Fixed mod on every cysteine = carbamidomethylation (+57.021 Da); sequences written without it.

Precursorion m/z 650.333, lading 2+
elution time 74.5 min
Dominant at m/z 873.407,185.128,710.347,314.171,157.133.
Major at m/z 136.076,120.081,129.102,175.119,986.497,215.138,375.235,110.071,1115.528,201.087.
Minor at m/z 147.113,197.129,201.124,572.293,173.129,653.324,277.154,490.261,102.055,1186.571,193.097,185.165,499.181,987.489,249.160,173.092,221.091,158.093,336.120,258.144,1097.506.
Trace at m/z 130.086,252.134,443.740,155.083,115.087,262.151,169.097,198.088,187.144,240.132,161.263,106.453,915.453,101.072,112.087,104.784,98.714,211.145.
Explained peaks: {"175.119": "y1", "262.151": "y2", "375.235": "y3", "490.261": "y4", "653.324": "y5", "710.347": "y6", "873.407": "y7", "986.497": "y8", "1115.528": "y9", "1186.571": "y10", "185.128": "b2", "314.171": "b3", "158.093": "y1-17", "157.133": "a2", "173.092": "internal AE-28", "173.129": "internal IS-28", "193.097": "internal YG-28", "201.087": "internal AE", "201.124": "internal IS", "221.091": "internal YG", "249.160": "internal IY-28", "277.154": "internal IY", "336.120": "internal GYD", "499.181": "internal YGYD", "102.055": "imm(E)", "112.087": "imm(R-17)", "136.076": "imm(Y)"}
Candidate: LAEIYGYDISR (0.99)
Formula: C59H90N14O19; Explained intensity: 72%; Observed mass: 1298.651 Da

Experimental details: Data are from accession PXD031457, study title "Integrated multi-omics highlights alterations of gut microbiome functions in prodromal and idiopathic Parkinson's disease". Multi-omics study (metagenomics, metatranscriptomics, metabolomics and metaproteomics) of fecal microbiomes from people with Parkinson's disease, people with idiopathic REM sleep behaviour disorder (a prodrome of Parkinson's disease) and healthy controls. These runs are label-free metaproteomics of stool samples, aimed at functional differences of the gut microbiome between the groups. Digest: trypsin. Instrument for these spectra: Q Exactive HF.